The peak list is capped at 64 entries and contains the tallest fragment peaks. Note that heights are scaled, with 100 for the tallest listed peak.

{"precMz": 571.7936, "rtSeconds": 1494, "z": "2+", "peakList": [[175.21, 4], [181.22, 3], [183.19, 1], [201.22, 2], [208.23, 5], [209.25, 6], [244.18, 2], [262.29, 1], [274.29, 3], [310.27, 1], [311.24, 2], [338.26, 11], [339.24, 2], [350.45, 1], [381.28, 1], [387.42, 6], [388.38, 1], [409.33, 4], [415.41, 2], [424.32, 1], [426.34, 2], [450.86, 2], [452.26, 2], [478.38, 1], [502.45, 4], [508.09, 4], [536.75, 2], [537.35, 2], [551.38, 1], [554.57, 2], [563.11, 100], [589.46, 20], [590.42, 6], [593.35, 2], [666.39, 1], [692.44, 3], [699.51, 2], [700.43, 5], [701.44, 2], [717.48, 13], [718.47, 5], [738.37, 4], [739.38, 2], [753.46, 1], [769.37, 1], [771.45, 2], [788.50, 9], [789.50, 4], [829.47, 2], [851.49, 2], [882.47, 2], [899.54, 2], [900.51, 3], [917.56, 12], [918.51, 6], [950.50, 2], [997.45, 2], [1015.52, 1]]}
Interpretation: QPEAQSDIVR, probability 99%
Theoretical neutral mass: 1141.5728 Da; Matched intensity: 81%; Cleavages seen: 9 of 9; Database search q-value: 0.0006; Measured neutral mass: 1141.573 Da; Residues the ladder does not order: none
Peak assignments:
563.11: prec-H2O 2+
589.46: y5
717.48: y6
917.56: y8
338.26: b3-NH3
788.50: y7
209.25: b2-NH3
590.42: y5 iso1
918.51: y8 iso1
387.42: y3
718.47: y6 iso1
208.23: b2-H2O
700.43: y6-NH3
175.21: y1
738.37: b7-H2O
502.45: y4
508.09: y9 2+
789.50: y7 iso1
409.33: b4-NH3
274.29: y2
900.51: y8-NH3
899.54: y8-H2O
701.44: y6-NH3 iso1
388.38: y3 iso1

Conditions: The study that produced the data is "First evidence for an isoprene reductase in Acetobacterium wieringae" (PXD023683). Sample conditions: organism: enrichment culture (Acetobacterium wieringae and Comamonas sp.); material: cells; medium: H2/bicarbonate minimal medium; treatment: isoprene; time: 10 days. enzyme=trypsin. Instrument: Orbitrap Fusion Lumos, HCD. Fragment masses are of low resolution, good to about 0.5 m/z.